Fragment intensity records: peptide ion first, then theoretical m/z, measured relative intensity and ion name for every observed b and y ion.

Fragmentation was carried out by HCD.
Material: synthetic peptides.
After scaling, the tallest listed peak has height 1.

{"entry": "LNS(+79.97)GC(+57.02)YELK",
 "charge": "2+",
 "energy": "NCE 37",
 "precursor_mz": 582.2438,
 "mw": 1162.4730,
 "mass": [147.113, 228.134, 260.197, 356.670, 389.239, 452.154, 552.303, 712.333, 769.355, 1050.396],
 "i": [0.94, 0.39, 1.00, 0.03, 0.36, 0.07, 0.61, 0.24, 0.51, 0.03],
 "assignment": ["y1", "b2", "y2", "y5^2", "y3", "b4", "y4", "y5", "y6", "y8"]}

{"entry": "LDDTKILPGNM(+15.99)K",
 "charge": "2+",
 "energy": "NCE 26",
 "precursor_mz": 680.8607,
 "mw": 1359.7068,
 "mass": [147.113, 229.118, 294.148, 344.145, 445.193, 465.213, 509.292, 562.265, 566.805, 573.288, 624.319, 675.349, 686.372, 788.433, 799.456, 916.528, 1132.603, 1214.609],
 "i": [0.04, 0.04, 0.03, 0.04, 0.17, 0.04, 0.15, 1.00, 0.19, 0.15, 0.10, 0.42, 0.41, 0.32, 0.46, 0.05, 0.03, 0.04],
 "assignment": ["y1", "b2", "y2", "b3", "b4", "y4", "y9^2", "y5", "y10^2", "b5", "y11^2", "y6", "b6", "y7", "b7", "y8", "y10", "b11"]}

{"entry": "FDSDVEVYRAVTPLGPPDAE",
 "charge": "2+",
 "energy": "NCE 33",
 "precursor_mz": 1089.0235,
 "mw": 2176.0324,
 "mass": [148.060, 219.098, 263.103, 334.124, 350.135, 431.177, 465.162, 528.230, 564.230, 585.251, 693.273, 698.336, 792.341, 795.388, 896.436, 1111.505, 1182.543, 1222.643, 1281.611, 1382.659, 1385.706, 1484.774, 1592.796, 1613.817, 1649.817],
 "i": [0.02, 0.02, 0.08, 0.01, 0.02, 0.26, 0.07, 1.00, 0.03, 0.26, 0.03, 0.02, 0.02, 0.20, 0.07, 0.04, 0.03, 0.03, 0.08, 0.12, 0.06, 0.03, 0.06, 0.03, 0.09],
 "assignment": ["y1", "y2", "b2", "y3", "b3", "y4", "b4", "y5", "b5", "y6", "b6", "y7", "b7", "y8", "y9", "b9", "b10", "y12", "b11", "b12", "y13", "y14", "b14", "y15", "b15"]}

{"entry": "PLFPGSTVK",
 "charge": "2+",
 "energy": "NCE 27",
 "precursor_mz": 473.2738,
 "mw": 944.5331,
 "mass": [147.113, 211.144, 246.181, 294.671, 347.229, 358.213, 368.205, 491.282, 588.335, 700.366, 735.404, 848.488],
 "i": [0.04, 0.80, 0.01, 0.03, 0.01, 0.22, 0.06, 0.04, 0.96, 0.02, 1.00, 0.27],
 "assignment": ["y1", "b2", "y2", "y6^2", "y3", "b3", "y7^2", "y5", "y6", "b7", "y7", "y8"]}

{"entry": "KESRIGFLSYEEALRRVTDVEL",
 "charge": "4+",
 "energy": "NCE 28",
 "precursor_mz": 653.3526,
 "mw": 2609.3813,
 "mass": [132.102, 466.272, 586.343, 650.865, 715.386, 751.066, 785.089, 796.918, 827.103, 828.103, 840.434, 896.976],
 "i": [0.16, 0.04, 0.16, 0.12, 0.08, 0.08, 0.44, 0.08, 0.04, 1.00, 0.32, 0.08],
 "assignment": ["y1", "b8^2", "y10^2", "y11^2", "y12^2", "b19^3", "y20^3", "y13^2", "b21^3", "y21^3", "y14^2", "y15^2"]}

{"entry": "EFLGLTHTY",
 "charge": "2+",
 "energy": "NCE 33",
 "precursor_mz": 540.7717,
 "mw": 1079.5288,
 "mass": [182.081, 277.118, 283.129, 402.716, 420.188, 521.235, 634.320, 691.341, 804.425, 951.493],
 "i": [0.22, 0.37, 0.07, 0.07, 0.34, 0.37, 0.18, 1.00, 0.43, 0.03],
 "assignment": ["y1", "b2", "y2", "y7^2", "y3", "y4", "y5", "y6", "y7", "y8"]}

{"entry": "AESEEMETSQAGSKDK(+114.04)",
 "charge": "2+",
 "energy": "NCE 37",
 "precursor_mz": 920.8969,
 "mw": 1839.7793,
 "mass": [201.087, 288.119, 417.162, 504.278, 546.204, 591.310, 648.331, 719.368, 847.427, 934.459, 1035.506, 1164.549, 1295.590, 1424.632],
 "i": [0.70, 0.28, 0.17, 0.44, 0.10, 0.48, 1.00, 0.90, 0.20, 0.60, 0.74, 0.55, 0.34, 0.13],
 "assignment": ["b2", "b3", "b4", "y3", "b5", "y4", "y5", "y6", "y7", "y8", "y9", "y10", "y11", "y12"]}

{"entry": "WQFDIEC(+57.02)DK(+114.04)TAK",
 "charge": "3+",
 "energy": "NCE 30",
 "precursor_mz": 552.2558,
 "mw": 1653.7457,
 "mass": [147.113, 218.150, 315.145, 319.198, 418.700, 462.214, 483.221, 539.763, 561.336, 577.241, 597.277, 670.811, 676.362, 690.325, 819.367, 836.393, 965.436, 1078.520, 1193.547],
 "i": [0.54, 0.15, 0.38, 0.25, 0.18, 0.11, 0.10, 0.17, 0.27, 0.25, 0.13, 0.20, 0.45, 0.10, 0.08, 1.00, 0.65, 0.09, 0.11],
 "assignment": ["y1", "y2", "b2", "y3", "y6^2", "b3", "y7^2", "y8^2", "y4", "b4", "y9^2", "y10^2", "y5", "b5", "b6", "y6", "y7", "y8", "y9"]}

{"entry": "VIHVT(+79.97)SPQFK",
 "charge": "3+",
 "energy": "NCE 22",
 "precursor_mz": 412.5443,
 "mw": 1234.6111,
 "mass": [147.113, 213.160, 225.147, 260.150, 294.181, 303.666, 350.219, 422.240, 449.287, 512.237, 519.293, 568.779, 606.325, 717.333, 886.407],
 "i": [0.14, 0.10, 0.06, 0.50, 0.17, 0.09, 0.55, 0.10, 0.11, 0.39, 0.68, 1.00, 0.19, 0.08, 0.07],
 "assignment": ["y1", "b2", "b4^2", "y4^2", "y2", "y5^2", "b3", "y3", "b4", "y8^2", "y4", "y9^2", "y5", "b6", "y7"]}

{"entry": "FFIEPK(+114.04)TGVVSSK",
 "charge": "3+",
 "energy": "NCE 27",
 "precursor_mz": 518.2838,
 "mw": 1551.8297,
 "mass": [147.113, 234.145, 295.144, 321.177, 339.195, 408.228, 420.245, 460.264, 489.258, 508.790, 519.314, 537.271, 573.312, 576.335, 629.854, 677.383, 703.388, 1016.573, 1145.616],
 "i": [0.02, 0.03, 0.29, 0.08, 0.01, 0.06, 0.09, 0.01, 0.01, 1.00, 0.03, 0.08, 0.03, 0.17, 0.14, 0.21, 0.04, 0.16, 0.01],
 "assignment": ["y1", "y2", "b2", "y3", "y7^2", "b3", "y4", "y8^2", "b7^2", "y9^2", "y5", "b4", "y10^2", "y6", "y11^2", "y7", "y12^2", "y9", "y10"]}

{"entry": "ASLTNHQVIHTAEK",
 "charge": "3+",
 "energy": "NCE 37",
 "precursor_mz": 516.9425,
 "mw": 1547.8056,
 "mass": [147.113, 159.076, 272.160, 276.155, 293.153, 347.193, 349.695, 373.208, 448.240, 463.259, 487.251, 531.788, 585.299, 588.810, 601.817, 639.333, 695.875, 698.383, 739.392, 752.369, 797.452, 851.437, 925.510, 964.521, 1062.569, 1176.612],
 "i": [0.55, 0.57, 0.03, 0.41, 0.19, 0.64, 0.10, 0.03, 0.99, 0.03, 0.03, 0.75, 1.00, 0.28, 0.09, 0.46, 0.24, 0.52, 0.23, 0.22, 0.63, 0.14, 0.50, 0.09, 0.19, 0.04],
 "assignment": ["y1", "b2", "b3", "y2", "y5^2", "y3", "y6^2", "b4", "y4", "y8^2", "b5", "y9^2", "y5", "y10^2", "b11^2", "y11^2", "y12^2", "y6", "y13^2", "b7", "y7", "b8", "y8", "b9", "y9", "y10"]}

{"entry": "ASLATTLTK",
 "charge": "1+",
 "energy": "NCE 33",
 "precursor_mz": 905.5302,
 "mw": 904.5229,
 "mass": [147.113, 159.076, 248.160, 272.160, 343.198, 361.245, 462.292, 545.293, 563.340, 634.377, 658.377, 747.461, 759.425, 834.493],
 "i": [0.17, 0.03, 0.67, 0.53, 0.63, 0.71, 1.00, 0.31, 0.83, 0.56, 0.10, 0.19, 0.09, 0.09],
 "assignment": ["y1", "b2", "y2", "b3", "b4", "y3", "y4", "b6", "y5", "y6", "b7", "y7", "b8", "y8"]}

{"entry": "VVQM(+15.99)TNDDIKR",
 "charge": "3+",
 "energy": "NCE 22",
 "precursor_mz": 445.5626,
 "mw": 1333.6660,
 "mass": [175.119, 199.144, 208.653, 266.166, 303.214, 327.203, 380.701, 416.298, 431.225, 504.743, 531.325, 568.772, 618.306, 646.352, 861.442],
 "i": [0.02, 0.27, 0.05, 0.01, 0.01, 0.03, 0.02, 0.02, 0.07, 0.22, 0.02, 1.00, 0.29, 0.01, 0.02],
 "assignment": ["y1", "b2", "y3^2", "y4^2", "y2", "b3", "y6^2", "y3", "y7^2", "y8^2", "y4", "y9^2", "y10^2", "y5", "y7"]}

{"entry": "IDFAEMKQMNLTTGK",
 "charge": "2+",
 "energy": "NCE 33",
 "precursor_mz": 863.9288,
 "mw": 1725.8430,
 "mass": [147.113, 204.134, 229.118, 305.182, 376.187, 406.230, 447.224, 519.314, 576.266, 633.357, 640.820, 676.339, 707.307, 749.873, 764.397, 807.387, 835.402, 892.456, 963.460, 1020.551, 1094.501, 1151.591, 1208.544, 1280.634, 1321.628, 1351.671, 1498.739],
 "i": [0.27, 0.79, 0.54, 1.00, 0.65, 0.63, 0.22, 0.26, 0.25, 0.32, 0.16, 0.24, 0.15, 0.77, 0.55, 0.51, 0.10, 0.71, 0.24, 0.75, 0.19, 0.96, 0.16, 0.49, 0.10, 0.25, 0.11],
 "assignment": ["y1", "y2", "b2", "y3", "b3", "y4", "b4", "y5", "b5", "y6", "y11^2", "y12^2", "b6", "y13^2", "y7", "y14^2", "b7", "y8", "b8", "y9", "b9", "y10", "b10", "y11", "b11", "y12", "y13"]}